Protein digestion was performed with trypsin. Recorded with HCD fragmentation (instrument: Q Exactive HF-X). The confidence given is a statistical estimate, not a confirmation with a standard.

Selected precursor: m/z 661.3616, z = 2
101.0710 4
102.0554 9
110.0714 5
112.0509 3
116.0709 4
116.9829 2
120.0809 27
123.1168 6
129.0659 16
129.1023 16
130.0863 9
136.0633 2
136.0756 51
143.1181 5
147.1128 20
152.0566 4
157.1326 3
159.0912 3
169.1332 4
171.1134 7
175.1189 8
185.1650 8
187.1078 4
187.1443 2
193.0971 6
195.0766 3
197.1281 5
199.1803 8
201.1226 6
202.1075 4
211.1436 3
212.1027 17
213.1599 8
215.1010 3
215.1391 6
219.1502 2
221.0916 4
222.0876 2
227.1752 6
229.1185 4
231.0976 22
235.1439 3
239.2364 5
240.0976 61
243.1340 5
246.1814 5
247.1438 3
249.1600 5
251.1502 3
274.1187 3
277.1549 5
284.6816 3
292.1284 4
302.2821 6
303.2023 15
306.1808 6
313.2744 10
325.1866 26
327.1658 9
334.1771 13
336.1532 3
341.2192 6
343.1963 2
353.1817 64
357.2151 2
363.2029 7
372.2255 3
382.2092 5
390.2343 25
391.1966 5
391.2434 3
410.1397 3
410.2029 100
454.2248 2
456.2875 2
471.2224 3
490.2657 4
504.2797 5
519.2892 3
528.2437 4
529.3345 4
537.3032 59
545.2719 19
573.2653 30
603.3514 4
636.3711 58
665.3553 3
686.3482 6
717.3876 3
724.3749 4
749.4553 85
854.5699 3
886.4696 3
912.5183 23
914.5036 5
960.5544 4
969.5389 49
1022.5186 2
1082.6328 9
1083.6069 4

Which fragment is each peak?
- 101.0710: Q immonium
- 120.0809: F immonium
- 129.1023: y1-H2O
- 130.0863: y1-NH3
- 136.0756: Y immonium
- 143.1181: int LG-CO
- 147.1128: y1
- 171.1134: int LG
- 185.1650: int LV-CO
- 193.0971: int GY-CO
- 212.1027: a2
- 213.1599: int LV
- 219.1502: int VF-CO
- 221.0916: int GY
- 222.0876: b2-H2O
- 240.0976: b2
- 246.1814: y2
- 247.1438: int VF
- 249.1600: int YL-CO
- 274.1187: int FSG-H2O
- 277.1549: int YL
- 292.1284: int FSG
- 303.2023: y3
- 325.1866: a3
- 334.1771: int LGY
- 336.1532: b3-NH3
- 353.1817: b3
- 372.2255: y4-H2O
- 382.2092: a4
- 390.2343: y4
- 391.1966: int VFSG
- 410.2029: b4
- 519.2892: y5-H2O
- 537.3032: y5
- 545.2719: a5
- 573.2653: b5
- 636.3711: y6
- 686.3482: b6
- 749.4553: y7
- 912.5183: y8
- 969.5389: y9
- 1082.6328: y10

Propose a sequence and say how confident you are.
(pyro)-QQLGYLVFSGVK - 0.99

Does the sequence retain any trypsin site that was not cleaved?
No, none.

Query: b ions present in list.
b2, b3, b4, b5 and b6.

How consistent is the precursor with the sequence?
The m/z should be 661.3612 in theory, so the error is +0.6 ppm.

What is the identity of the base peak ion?
The ion observed at m/z 410.2029 is b4. It represents the first 4 residues (QQLG), charge 1+.